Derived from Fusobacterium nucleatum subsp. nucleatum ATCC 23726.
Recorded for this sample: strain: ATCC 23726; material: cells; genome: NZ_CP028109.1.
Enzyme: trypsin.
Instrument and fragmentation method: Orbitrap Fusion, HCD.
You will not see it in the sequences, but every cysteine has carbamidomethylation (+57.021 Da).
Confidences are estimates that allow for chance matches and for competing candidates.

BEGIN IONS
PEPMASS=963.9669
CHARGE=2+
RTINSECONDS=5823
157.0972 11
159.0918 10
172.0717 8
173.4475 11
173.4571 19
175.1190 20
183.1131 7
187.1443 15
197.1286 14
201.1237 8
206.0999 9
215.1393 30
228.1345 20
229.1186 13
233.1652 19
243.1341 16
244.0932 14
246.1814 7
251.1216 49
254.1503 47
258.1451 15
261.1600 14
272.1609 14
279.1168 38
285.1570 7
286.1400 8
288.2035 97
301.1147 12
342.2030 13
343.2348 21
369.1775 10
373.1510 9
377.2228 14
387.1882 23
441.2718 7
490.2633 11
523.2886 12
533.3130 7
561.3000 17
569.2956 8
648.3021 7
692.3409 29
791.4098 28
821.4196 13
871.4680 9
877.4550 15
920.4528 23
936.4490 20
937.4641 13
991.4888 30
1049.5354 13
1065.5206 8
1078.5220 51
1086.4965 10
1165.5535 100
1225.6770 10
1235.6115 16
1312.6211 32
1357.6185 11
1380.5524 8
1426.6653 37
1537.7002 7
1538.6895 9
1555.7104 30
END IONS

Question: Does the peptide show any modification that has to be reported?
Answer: Negative.

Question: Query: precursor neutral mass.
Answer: 1925.919 Da. Working: subtract the proton mass 1.00728 from the m/z, then multiply by 2.

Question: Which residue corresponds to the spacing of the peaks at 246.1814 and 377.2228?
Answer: The residue mass of methionine (M) is 131.0405, which matches the gap of 131.0414.

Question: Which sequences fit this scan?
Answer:
- MFINGEWIDSSNGVMVK - 0.90

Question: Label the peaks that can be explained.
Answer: Imm-W = 159.09, y2 = 246.18, a2 = 251.12, b2 = 279.12, y3 = 377.22, y5 = 533.31, y8 = 821.42, y9 = 936.45, y10 = 1049.54, y11 = 1235.61
Further peaks fit a co-eluting peptide: ITGVENFSSAEVMASDLR (2+, m/z 963.47): y1 = 175.12, b2 = 215.14, b3 = 272.16, y2 = 288.20, y4 = 490.26, y5 = 561.30, y6 = 692.34, y7 = 791.41, y8 = 920.45, y9 = 991.49, y10 = 1078.52, y11 = 1165.55, y12 = 1312.62, y13 = 1426.67, y14 = 1555.71